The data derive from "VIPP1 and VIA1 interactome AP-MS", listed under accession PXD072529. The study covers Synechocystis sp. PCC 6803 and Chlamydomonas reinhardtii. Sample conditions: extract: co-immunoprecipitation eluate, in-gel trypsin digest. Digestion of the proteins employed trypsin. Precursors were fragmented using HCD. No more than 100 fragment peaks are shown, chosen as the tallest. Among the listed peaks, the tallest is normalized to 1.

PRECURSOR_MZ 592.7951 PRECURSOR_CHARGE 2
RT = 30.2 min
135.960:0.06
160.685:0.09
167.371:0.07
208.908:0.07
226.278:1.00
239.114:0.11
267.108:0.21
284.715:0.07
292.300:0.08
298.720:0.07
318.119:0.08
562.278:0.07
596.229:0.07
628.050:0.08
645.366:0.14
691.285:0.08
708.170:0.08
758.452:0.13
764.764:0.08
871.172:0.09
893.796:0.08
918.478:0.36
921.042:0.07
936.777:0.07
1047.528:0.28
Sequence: HEC[+57.0215]LALASQR (probable, 90%)
Elemental formula: C48H81N17O16S | Theoretical neutral mass: 1183.5768 Da | Precursor error: -1.0 ppm | Explained intensity: 34% | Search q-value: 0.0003 | Neutral mass: 1183.576 Da
Fragment assignments: y8 918.478; y9 1047.528; b2 267.108; y6 645.366; y7 758.452; a2 239.114